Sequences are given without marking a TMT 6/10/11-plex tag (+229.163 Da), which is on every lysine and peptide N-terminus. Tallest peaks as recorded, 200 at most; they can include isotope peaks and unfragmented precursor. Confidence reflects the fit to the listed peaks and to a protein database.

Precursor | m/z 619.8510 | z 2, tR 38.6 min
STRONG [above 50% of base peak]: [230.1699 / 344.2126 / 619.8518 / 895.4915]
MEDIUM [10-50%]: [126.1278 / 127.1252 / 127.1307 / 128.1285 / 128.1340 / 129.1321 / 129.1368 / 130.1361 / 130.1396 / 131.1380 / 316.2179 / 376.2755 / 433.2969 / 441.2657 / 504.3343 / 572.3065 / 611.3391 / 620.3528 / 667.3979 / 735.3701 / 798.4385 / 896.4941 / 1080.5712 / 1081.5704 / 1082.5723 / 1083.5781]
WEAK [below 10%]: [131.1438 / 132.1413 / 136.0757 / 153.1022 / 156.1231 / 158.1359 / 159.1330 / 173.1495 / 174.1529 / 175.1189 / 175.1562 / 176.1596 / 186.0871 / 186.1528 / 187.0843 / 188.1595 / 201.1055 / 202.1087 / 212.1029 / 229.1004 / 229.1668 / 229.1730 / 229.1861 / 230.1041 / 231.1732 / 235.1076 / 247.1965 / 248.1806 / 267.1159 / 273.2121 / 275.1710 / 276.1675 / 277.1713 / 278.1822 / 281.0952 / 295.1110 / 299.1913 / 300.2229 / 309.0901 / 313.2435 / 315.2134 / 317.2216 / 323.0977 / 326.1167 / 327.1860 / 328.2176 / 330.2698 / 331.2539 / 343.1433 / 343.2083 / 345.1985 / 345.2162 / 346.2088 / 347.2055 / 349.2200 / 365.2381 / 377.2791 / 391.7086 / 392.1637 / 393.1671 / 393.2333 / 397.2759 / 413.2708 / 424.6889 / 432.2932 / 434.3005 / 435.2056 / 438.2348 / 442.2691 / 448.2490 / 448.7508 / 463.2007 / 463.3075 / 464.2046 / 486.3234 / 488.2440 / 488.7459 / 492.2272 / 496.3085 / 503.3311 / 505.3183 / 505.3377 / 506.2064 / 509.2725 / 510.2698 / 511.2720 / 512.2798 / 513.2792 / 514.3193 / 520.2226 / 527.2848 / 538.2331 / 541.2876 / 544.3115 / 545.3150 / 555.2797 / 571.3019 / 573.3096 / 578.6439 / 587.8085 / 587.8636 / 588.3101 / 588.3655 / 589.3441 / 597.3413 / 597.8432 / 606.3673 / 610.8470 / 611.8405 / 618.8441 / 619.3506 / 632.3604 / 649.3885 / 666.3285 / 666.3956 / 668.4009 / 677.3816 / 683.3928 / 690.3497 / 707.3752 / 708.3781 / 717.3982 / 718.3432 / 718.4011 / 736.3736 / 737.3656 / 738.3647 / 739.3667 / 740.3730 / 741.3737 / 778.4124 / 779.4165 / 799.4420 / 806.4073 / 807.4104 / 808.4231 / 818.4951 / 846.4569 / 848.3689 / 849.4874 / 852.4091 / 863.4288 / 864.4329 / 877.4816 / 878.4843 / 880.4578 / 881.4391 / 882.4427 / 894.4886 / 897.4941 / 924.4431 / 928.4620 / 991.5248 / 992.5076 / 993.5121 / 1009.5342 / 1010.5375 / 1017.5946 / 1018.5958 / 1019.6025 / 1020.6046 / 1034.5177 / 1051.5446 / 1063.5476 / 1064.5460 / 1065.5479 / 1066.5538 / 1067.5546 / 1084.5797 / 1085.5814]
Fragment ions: 376.2755: y1+, 433.2969: y2+, 504.3343: y3+, 667.3979: y4+, 798.4385: y5+, 895.4915: y6+, 448.2490: y6++, 344.2126: b1+, 441.2657: b2+, 572.3065: b3+, 735.3701: b4+, 806.4073: b5+, 863.4288: b6+, 486.3234: y3-H2O+, 649.3885: y4-H2O+, 555.2797: b3-NH3+, 718.3432: b4-NH3+, 316.2179: a1+, 413.2708: a2+, 544.3115: a3+, 707.3752: a4+, 778.4124: a5+, 610.8470: precursor-H2O++, 611.3391: precursor-NH3++, 619.8518: precursor++, 201.1055: PM-CO internal, 229.1004: PM internal, 235.1076: YA internal, 267.1159: MY-CO internal, 295.1110: MY internal, 392.1637: PMY internal, 463.2007: PMYA internal, 520.2226: PMYAG internal, 136.0757: immonium Y, 230.1699: cleaved tag, 126.1278: reporter, 127.1252: reporter, 127.1307: reporter, 128.1285: reporter, 128.1340: reporter, 129.1321: reporter, 129.1368: reporter, 130.1361: reporter, 130.1396: reporter, 131.1380: reporter, 131.1438: reporter, 132.1413: reporter M+1, 202.1087: PM-CO internal M+1, 231.1732: cleaved tag M+1, 317.2216: a1+ M+1, 345.2162: b1+ M+1, 377.2791: y1+ M+1, 393.1671: PMY internal M+1, 434.3005: y2+ M+1, 442.2691: b2+ M+1, 448.7508: y6++ M+1, 464.2046: PMYA internal M+1, 505.3377: y3+ M+1, 545.3150: a3+ M+1, 573.3096: b3+ M+1, 611.8405: precursor-NH3++ M+1, 620.3528: precursor++ M+1, 668.4009: y4+ M+1, 708.3781: a4+ M+1, 736.3736: b4+ M+1, 779.4165: a5+ M+1, 799.4420: y5+ M+1, 807.4104: b5+ M+1, 864.4329: b6+ M+1, 896.4941: y6+ M+1, 897.4941: y6+ M+2
Top hit: NPMYAGK
Confidence in the match: very high, 99%
Other possibilities: nothing close
Modifications: only the fixed ones | Formula: C50[13C]8H93N11[15N]2O14S | Monoisotopic mass: 1237.6895 Da | Precursor mass error: -1.6 ppm | Explained intensity: 80% | Cleavages seen: 6 of 6 | Organism: Drosophila melanogaster | Measured neutral mass: 1237.687 Da

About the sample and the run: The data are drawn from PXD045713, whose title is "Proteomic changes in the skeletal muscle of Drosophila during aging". Taxonomy: Drosophila melanogaster. Sample details: run type: fraction series; strain: w1118; material: thorax (skeletal muscle), male; mixed conditions: age 1 week and 8 weeks; fraction: 2. The sample was digested using trypsin. Instrument: Orbitrap Fusion (fragmentation by HCD).